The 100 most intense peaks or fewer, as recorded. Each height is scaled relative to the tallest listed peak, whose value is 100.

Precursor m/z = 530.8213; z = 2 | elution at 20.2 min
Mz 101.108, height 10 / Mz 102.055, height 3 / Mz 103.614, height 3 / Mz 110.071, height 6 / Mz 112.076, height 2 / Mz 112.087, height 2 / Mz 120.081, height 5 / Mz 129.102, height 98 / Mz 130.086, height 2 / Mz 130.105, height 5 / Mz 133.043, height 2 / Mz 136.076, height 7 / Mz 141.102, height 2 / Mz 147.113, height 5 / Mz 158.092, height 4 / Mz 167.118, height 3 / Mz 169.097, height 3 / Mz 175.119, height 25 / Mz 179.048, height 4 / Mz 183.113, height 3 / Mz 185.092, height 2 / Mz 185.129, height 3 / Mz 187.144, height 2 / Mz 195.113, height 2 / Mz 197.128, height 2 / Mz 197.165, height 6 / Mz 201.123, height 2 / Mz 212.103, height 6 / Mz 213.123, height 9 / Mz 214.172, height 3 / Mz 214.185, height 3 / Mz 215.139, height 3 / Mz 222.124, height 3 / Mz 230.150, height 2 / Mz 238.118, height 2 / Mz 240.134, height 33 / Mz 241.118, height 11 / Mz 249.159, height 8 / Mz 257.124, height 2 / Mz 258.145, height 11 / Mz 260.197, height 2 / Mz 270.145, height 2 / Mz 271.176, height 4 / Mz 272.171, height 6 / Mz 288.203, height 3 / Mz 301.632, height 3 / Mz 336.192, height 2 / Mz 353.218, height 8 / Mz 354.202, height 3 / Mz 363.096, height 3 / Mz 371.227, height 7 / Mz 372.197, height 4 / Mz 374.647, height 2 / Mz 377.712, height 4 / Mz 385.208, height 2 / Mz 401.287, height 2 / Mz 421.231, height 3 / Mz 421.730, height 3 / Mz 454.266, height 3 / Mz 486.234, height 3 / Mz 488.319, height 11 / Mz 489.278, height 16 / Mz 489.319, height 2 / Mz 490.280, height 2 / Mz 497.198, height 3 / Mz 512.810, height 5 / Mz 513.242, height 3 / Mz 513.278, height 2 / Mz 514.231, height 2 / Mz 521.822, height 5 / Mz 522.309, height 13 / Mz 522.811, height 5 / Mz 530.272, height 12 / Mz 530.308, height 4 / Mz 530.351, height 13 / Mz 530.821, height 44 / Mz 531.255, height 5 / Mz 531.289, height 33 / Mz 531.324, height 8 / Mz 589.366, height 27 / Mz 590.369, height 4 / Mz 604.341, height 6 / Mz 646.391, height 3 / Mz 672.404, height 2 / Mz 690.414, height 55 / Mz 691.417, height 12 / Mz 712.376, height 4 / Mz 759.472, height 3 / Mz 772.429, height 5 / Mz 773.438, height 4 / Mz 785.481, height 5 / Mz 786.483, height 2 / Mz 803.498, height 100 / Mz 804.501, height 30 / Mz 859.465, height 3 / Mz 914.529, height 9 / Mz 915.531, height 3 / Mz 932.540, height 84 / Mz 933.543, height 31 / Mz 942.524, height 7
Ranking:
1. KELTTSILR: 99%
Precursor mass error: -0.7 ppm
Bonds covered: 8 of 8
From protein: Alpha-2-antiplasmin isoform X1 (serpinf2.L, A0A1L8HD88)
Protein positions: 286-294
Species: Xenopus laevis
Observed mass: 1059.628 Da
Order not shown by the fragments: none
Marked peaks: a1 101.11, imm(E) 102.06, imm(R-NH3) 112.09, y1-NH3 158.09, y1 175.12, int. SI-H2O 183.11, int. LT-CO 187.14, int. LT-H2O 197.13, int. SI 201.12, int. LT 215.14, a2 230.15, b2-H2O 240.13, b2-NH3 241.12, b2 258.15, y2-NH3 271.18, y2 288.20, b3-H2O 353.22, b3-NH3 354.20, b3 371.23, y3 401.29, b4-H2O 454.27, y4 488.32, y4 isotope 489.32, precursor-H2O 2+ 521.82, precursor-NH3 2+ 522.31, precursor-NH3 2+ isotope 522.81, precursor 2+ 530.82, precursor 2+ isotope 531.32, y5 589.37, y5 isotope 590.37, y6-H2O 672.40, y6 690.41, y6 isotope 691.42, y7-H2O 785.48, y7-H2O isotope 786.48, y7 803.50, y7 isotope 804.50, y8-H2O 914.53, y8-H2O isotope 915.53, y8 932.54, y8 isotope 933.54

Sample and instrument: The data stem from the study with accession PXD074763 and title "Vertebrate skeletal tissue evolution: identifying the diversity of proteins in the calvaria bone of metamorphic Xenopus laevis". The sample is from Xenopus laevis. Recorded for this sample: material: calvaria bone (frontoparietal); time: stage NF60 (metamorphic tadpole). Peptides were produced with trypsin as the protease. Fragmentation: HCD; instrument: Q Exactive HF-X.